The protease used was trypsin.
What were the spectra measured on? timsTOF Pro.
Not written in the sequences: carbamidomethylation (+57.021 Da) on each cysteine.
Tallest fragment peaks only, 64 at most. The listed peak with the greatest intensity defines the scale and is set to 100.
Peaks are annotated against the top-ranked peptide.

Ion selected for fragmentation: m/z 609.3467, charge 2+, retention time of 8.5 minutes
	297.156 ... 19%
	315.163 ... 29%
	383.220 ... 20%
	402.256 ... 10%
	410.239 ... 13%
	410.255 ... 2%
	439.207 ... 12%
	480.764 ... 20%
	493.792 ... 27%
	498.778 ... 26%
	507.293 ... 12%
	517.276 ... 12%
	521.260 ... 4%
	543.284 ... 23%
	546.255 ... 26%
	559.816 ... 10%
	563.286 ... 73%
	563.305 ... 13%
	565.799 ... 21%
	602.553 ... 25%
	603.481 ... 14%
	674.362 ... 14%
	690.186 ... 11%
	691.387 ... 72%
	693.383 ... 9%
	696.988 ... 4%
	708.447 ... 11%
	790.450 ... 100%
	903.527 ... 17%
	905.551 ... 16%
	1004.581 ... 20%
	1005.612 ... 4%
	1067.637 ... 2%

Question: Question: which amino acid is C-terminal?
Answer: R, arginine.

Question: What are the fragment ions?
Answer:
b3-H2O+ 297.156
b3+ 315.163
b4-H2O+ 410.239
y8-H2O++ 493.792
internal KPYQ 517.276
y4-NH3+ 546.255
y9++ 559.816
y4+ 563.286
y5-NH3+ 674.362
y5+ 691.387
y6+ 790.450
y7+ 903.527
y8+ 1004.581

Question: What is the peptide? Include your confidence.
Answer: VNTIVKPYQR
Probability correct: 99%

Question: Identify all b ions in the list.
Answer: b3.